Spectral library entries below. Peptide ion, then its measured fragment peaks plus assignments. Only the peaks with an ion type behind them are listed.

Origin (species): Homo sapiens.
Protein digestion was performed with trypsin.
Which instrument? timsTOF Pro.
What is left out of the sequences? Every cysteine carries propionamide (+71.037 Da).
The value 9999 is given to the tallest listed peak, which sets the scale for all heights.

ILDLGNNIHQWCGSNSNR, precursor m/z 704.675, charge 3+
(227.176,512) <b(2)>;
(342.204,5382) <b(3)>;
(479.236,512) <NNIH internal>;
(577.263,515) <y(5)>;
(630.274,1097) <y(10)^2+>;
(630.774,1200) <y(10)^2+ isotope>;
(634.290,1732) <y(6)>;
(686.818,447) <y(11)^2+>;
(698.681,538) <parent-H2O^3+>;
(740.390,553) <b(7)>;
(743.836,477) <y(12)^2+>;
(800.860,626) <y(13)^2+>;
(808.335,1555) <y(7)>;
(829.364,6095) <y(14)^2+>;
(885.907,3013) <y(15)^2+>;
(943.423,9999) <y(16)^2+>;
(994.425,726) <y(8)>;
(999.967,3145) <y(17)^2+>;
(1122.464,1238) <y(9)>;
(1259.526,1479) <y(10)>
P(correct): 0.99